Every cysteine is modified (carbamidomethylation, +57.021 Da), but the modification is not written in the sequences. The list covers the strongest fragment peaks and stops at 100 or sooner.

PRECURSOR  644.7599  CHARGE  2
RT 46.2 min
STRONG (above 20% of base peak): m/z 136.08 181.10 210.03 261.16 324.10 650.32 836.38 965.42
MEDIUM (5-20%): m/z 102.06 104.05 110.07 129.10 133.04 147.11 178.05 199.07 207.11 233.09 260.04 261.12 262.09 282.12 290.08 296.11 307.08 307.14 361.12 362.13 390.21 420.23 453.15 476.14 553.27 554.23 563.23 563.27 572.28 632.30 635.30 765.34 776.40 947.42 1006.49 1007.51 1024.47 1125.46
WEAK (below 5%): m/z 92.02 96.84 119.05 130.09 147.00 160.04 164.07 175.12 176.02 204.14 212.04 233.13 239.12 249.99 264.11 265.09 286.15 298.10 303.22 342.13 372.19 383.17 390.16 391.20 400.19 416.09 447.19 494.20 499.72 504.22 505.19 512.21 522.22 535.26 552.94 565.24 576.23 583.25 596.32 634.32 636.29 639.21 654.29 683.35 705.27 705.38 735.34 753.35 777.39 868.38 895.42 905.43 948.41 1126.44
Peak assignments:
| m/z | ion |
|---|---|
| 102.06 | imm E |
| 129.10 | y1-H2O |
| 130.09 | y1-NH3 |
| 133.04 | imm C(cam) |
| 136.08 | imm Y |
| 147.11 | y1 |
| 204.14 | y2 |
| 233.13 | PY-CO internal |
| 261.12 | PY internal |
| 261.16 | y3 |
| 262.09 | CE-CO internal |
| 290.08 | CE internal |
| 296.11 | a2 |
| 324.10 | b2 |
| 361.12 | CEA internal |
| 372.19 | y4-H2O |
| 447.19 | ADPY internal |
| 453.15 | b3 |
| 476.14 | CEAD internal |
| 505.19 | DPYE internal |
| 535.26 | y5-H2O |
| 553.27 | y5 |
| 554.23 | y10-H2O 2+ |
| 563.23 | y10 2+ |
| 632.30 | y6-H2O |
| 639.21 | b5 |
| 650.32 | y6 |
| 765.34 | y7 |
| 836.38 | y8 |
| 947.42 | y9-H2O |
| 948.41 | y9-NH3 |
| 965.42 | y9 |
| 1125.46 | y10 |
Best hit: YCEADPYEGGK
Probability: 99%
Formula: C55H77N13O21S
Monoisotopic mass: 1287.5078 Da
Precursor mass error: -2.0 ppm
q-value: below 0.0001
Observed mass: 1287.505 Da
Another precursor seems to contribute: SGHTEAAVDLCK, charge 2, m/z 644.30; its peaks: b3 282.12, y2 307.14, b4 383.17, y3 420.23, b5 512.21, b6 583.25, y5 634.32, b7 654.29, b8 753.35, y7 776.40, b9 868.38, y9 1006.49

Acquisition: Proteolysis: trypsin. Run on Q Exactive.